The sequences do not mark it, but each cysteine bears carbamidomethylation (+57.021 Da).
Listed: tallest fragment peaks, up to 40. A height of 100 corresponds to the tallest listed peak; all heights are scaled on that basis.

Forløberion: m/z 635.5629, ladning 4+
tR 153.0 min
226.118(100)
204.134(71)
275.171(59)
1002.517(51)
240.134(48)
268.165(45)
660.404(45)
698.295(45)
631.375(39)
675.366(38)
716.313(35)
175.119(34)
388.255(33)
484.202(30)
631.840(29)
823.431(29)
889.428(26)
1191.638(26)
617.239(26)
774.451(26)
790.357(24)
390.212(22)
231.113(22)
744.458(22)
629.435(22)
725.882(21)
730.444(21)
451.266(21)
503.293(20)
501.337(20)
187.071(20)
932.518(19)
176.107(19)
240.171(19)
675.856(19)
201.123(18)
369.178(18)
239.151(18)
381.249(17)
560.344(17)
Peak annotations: {"204.134": "y2 +GK", "275.171": "y3 +A", "388.255": "y4 +L", "501.337": "y5 +L", "629.435": "y6 +K", "744.458": "y7 +D", "503.293": "y9^2 +NF", "1191.638": "y11 +GE", "631.840": "y12^2 +A", "675.366": "y13^2 +S", "725.882": "y14^2 +T", "617.239": "b5", "716.313": "b6 +V", "240.134": "b2-18", "369.178": "b3-18", "484.202": "b4-18", "698.295": "b6-18", "187.071": "int. GE", "226.118": "int. PQ"}
Best match: EKEDDVPQFTSAGENFDKLLAGK as its M+1 isotope
How sure: 80%
Other candidates: EKEDDVPQ(+0.98)FTSAGENFDKLLAGK, probability 10%
Organism: Homo sapiens

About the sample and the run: The material is from Homo sapiens. Sample conditions: material: colon mucosa biopsy; clinical group: rheumatoid arthritis, gastrointestinal healthy; method: label-free LC-MS/MS, Q Exactive Plus, positive DDA. The protease used was trypsin. Fragmentation was done with HCD.